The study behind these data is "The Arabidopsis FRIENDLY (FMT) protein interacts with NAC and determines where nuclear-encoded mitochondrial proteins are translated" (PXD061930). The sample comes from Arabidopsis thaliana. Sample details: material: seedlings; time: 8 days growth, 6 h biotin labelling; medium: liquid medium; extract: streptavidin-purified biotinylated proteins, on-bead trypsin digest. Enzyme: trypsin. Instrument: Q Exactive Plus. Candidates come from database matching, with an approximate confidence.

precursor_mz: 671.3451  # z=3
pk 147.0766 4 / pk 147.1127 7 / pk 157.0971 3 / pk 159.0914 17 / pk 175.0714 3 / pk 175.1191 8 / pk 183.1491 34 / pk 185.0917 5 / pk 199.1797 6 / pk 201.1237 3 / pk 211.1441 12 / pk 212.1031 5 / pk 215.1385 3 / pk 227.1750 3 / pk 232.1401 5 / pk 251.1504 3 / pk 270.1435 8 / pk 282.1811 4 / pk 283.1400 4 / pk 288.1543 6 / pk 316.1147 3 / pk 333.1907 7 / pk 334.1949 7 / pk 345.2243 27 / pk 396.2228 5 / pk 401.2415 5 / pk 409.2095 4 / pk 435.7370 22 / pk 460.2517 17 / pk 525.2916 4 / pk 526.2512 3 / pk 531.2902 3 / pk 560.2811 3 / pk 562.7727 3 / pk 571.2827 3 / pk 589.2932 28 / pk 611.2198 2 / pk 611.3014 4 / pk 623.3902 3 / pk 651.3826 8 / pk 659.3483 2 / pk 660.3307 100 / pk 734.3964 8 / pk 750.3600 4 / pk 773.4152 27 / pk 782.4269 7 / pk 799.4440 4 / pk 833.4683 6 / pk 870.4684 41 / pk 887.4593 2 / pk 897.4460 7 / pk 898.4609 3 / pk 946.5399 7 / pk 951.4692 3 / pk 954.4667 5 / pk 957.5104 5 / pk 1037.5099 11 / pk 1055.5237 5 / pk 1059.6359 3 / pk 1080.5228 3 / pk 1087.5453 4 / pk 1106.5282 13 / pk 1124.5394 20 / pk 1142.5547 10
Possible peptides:
1. SSLLLHMDGTSPIAEDIGR: 0.99
PTMs: none
Molecular formula: C85H142N24O30S
Calculated mass: 2011.0044 Da
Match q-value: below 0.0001
Measured neutral mass: 2011.013 Da
Order not fixed by the main ion series: L5-H6
Labelled peaks: 147.0766: a(2), 157.0971: internal SP-CO, 175.0714: b(2), 175.1191: y(1), 183.1491: internal PI-CO, 185.0917: internal SP, 199.1797: internal LL-CO, 201.1237: internal SL, 211.1441: internal PI, 227.1750: internal LL, 232.1401: y(2), 251.1504: internal LH, 270.1435: b(3)-H2O, 282.1811: internal PIA, 288.1543: b(3), 316.1147: internal AED, 345.2243: y(3), 401.2415: b(4), 435.7370: y(8)++, 460.2517: y(4), 526.2512: internal PIAED, 562.7727: b(11)-H2O++, 571.2827: y(5)-H2O, 589.2932: y(5), 611.3014: b(12)-H2O++, 623.3902: a(6), 651.3826: b(6), 660.3307: y(6), 773.4152: y(7), 782.4269: b(7), 870.4684: y(8), 897.4460: b(8), 954.4667: b(9), 957.5104: y(9), 1037.5099: b(10)-H2O, 1055.5237: b(10), 1124.5394: b(11)-H2O, 1142.5547: b(11)